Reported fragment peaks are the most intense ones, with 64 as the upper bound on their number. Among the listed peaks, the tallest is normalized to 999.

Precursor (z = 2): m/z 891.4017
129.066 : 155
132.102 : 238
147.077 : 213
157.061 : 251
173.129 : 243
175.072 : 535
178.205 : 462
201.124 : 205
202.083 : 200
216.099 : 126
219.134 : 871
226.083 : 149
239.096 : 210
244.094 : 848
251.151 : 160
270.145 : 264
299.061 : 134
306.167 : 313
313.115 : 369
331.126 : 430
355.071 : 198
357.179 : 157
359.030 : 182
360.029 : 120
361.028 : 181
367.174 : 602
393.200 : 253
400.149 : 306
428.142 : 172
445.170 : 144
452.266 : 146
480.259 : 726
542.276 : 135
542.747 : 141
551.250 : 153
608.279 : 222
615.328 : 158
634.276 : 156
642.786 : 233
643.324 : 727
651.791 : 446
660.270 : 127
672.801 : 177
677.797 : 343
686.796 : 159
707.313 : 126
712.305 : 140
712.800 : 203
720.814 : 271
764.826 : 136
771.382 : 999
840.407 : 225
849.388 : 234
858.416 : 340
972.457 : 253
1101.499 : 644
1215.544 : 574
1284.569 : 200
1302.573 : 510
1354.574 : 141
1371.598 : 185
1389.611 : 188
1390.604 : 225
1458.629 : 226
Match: TQHLYQSNENSSSSSI (confidence 0.99)
Modified residues: none | Chemical formula: C72H112N22O31 | Calculated mass: 1780.7864 Da | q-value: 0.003 | Protein match: Histone-lysine N-methyltransferase SETD5 (SETD5, Q9C0A6) | Location: 805-820 | Organism: Homo sapiens | Residues whose order the peaks leave open: T1-H3
Ions assigned: 132.102 (y1+) | 147.077 (internal-SS-CO) | 157.061 (internal-SS-H2O) | 175.072 (internal-SS) | 201.124 (y2-H2O+) | 202.083 (internal-SN) | 216.099 (internal-QS) | 219.134 (y2+) | 226.083 (internal-NE-H2O) | 244.094 (internal-NE) | 251.151 (internal-HL) | 306.167 (y3+) | 313.115 (internal-SNE-H2O) | 331.126 (internal-SNE) | 367.174 (b3+) | 393.200 (y4+) | 445.170 (internal-SNEN) | 452.266 (a4+) | 480.259 (b4+) | 542.276 (internal-QHLY) | 542.747 (b9-NH3++) | 551.250 (b9++) | 608.279 (b10++) | 615.328 (a5+) | 642.786 (b11-H2O++) | 643.324 (b5+) | 651.791 (b11++) | 686.796 (b12-NH3++) | 771.382 (b6+) | 840.407 (b7-H2O+) | 858.416 (b7+) | 972.457 (b8+) | 1101.499 (b9+) | 1215.544 (b10+) | 1284.569 (b11-H2O+) | 1302.573 (b11+) | 1371.598 (b12-H2O+) | 1389.611 (b12+) | 1390.604 (b12+ isotope) | 1458.629 (b13-H2O+)

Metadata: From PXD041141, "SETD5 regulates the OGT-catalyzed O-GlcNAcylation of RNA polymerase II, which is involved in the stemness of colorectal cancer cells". The analysed material came from Homo sapiens. Protease for the digest: trypsin. Recorded with HCD fragmentation (instrument: Orbitrap Fusion Lumos).